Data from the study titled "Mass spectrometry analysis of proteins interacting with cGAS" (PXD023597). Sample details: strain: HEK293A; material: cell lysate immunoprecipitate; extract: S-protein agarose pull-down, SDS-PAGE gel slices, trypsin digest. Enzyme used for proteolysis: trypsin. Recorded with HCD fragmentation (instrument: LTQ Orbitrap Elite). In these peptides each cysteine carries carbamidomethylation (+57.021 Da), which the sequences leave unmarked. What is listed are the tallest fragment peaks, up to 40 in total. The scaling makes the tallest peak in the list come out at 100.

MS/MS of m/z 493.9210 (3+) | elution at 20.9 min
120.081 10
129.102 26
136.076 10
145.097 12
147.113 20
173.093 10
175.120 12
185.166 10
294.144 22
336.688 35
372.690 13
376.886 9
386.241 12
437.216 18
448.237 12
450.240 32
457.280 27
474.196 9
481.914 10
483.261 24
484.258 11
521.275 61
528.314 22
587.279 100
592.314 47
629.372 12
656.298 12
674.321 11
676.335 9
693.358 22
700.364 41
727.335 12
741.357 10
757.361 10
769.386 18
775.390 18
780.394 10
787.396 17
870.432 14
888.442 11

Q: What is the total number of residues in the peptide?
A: It has 14 residues.

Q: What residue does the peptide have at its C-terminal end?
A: Lysine, written K.

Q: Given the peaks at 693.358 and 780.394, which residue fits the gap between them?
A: The difference is 87.036, which corresponds to serine (S), residue mass 87.032.

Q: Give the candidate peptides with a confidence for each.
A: LSRDDISTAAGM[Oxidation]VK, probability 99%

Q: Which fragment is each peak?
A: b5 (587.28), y5 (521.28), y6 (592.31), b6 (700.36), y4 (450.24), y5-CH4SO (457.28), y1-H2O (129.10), y6-CH4SO (528.31), y7 (693.36), b5++ (294.14), y1 (147.11), b7-H2O (769.39), b7 (787.40), b8-H2O (870.43), int TA-CO (145.10), y4-CH4SO (386.24), b8 (888.44), int TA (173.09), y8 (780.39), y7-NH3 (676.34), int SRDD (474.20)

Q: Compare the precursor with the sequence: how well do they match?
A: Error +0.9 ppm vs. calculated m/z 493.9206.

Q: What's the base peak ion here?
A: The signal at m/z 587.279 is annotated b5: the first 5 residues (LSRDD), charge 1+.

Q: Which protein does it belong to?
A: Cyclic GMP-AMP synthase (CGAS, Q8N884), residues 174 to 187.

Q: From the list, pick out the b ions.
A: b5, b6, b7 and b8.